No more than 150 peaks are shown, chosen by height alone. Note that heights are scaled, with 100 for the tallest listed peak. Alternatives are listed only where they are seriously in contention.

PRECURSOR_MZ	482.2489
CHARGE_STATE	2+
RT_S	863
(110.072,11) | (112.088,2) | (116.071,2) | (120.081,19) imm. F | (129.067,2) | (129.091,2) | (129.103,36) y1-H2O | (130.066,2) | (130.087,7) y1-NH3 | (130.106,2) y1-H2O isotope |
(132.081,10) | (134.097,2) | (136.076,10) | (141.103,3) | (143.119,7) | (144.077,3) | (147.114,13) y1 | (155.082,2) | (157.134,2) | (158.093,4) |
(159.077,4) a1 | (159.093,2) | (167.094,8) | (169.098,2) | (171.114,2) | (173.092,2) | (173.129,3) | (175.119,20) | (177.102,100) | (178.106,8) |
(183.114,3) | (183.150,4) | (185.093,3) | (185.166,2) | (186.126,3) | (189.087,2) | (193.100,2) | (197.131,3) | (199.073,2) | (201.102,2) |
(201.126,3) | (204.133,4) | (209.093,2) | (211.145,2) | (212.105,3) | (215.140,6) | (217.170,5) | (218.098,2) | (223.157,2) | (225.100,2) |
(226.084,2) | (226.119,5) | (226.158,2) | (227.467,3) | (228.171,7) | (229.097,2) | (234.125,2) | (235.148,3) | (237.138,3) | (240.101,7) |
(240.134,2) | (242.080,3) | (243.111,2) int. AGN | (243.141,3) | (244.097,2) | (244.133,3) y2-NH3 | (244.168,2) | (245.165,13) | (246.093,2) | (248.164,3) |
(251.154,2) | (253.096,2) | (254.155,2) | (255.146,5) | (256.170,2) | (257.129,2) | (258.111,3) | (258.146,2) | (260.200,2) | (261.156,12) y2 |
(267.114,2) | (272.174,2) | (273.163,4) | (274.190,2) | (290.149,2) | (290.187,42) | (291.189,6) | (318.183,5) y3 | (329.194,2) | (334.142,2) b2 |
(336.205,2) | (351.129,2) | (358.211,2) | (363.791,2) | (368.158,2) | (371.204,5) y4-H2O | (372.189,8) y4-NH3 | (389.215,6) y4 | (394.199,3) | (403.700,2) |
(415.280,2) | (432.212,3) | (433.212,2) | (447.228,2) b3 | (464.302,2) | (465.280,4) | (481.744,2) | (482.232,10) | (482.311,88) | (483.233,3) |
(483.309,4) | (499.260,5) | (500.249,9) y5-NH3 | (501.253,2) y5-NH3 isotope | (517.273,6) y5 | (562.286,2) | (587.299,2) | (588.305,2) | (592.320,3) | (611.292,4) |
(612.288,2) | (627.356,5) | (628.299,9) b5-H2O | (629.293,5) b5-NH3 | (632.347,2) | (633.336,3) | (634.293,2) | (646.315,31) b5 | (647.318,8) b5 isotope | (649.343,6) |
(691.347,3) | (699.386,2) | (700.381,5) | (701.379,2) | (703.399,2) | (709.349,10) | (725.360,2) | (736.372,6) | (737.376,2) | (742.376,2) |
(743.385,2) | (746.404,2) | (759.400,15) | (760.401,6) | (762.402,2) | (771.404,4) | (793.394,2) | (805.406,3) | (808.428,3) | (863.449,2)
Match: (cam)-EFLQAGNK
ID confidence: 0.70
Competing matches: anything else (0.30)

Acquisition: Proteolysis was carried out with trypsin. Instrument = Q Exactive HF; fragmentation = HCD.